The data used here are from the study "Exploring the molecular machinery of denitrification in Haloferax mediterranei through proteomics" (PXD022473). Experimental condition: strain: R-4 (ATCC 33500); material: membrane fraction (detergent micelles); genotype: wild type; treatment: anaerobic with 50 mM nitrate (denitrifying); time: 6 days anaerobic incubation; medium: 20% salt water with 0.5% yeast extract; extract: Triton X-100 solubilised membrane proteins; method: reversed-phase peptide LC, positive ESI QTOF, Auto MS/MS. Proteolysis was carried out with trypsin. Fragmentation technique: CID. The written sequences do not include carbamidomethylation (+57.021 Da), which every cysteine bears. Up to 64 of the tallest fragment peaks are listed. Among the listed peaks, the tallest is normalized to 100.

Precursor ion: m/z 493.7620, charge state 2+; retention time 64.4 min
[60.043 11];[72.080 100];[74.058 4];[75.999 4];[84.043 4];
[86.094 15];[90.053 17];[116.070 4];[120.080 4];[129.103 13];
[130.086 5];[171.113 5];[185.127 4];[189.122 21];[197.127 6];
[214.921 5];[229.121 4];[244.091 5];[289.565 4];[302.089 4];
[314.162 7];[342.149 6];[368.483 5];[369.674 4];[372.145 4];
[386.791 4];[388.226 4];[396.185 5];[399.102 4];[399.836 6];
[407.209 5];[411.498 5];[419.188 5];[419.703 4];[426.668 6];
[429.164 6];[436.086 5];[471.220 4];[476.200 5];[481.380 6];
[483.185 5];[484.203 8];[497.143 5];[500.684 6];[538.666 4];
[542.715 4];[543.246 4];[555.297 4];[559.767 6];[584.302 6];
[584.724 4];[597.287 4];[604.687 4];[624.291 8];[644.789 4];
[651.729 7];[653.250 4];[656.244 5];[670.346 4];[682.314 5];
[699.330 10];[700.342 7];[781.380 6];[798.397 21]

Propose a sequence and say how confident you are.
GVQDALDVVA [0.98]

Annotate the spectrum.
{"72.080": "V immonium", "84.043": "Q-NH3 immonium", "86.094": "L/I immonium", "90.053": "y1", "129.103": "a2", "171.113": "y2-H2O", "185.127": "int AL", "189.122": "y2", "244.091": "int QD", "471.220": "b5", "584.302": "b6", "699.330": "b7", "781.380": "b8-NH3", "798.397": "b8"}

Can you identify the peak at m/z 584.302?
Peak m/z 584.302 -> b6: the first 6 residues (GVQDAL), charge 1+.

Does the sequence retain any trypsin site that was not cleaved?
None present.

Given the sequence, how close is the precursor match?
Since the calculated m/z is 493.7613, the error works out to +1.4 ppm.

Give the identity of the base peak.
Ion V immonium is the peak at m/z 72.080: the immonium ion of valine.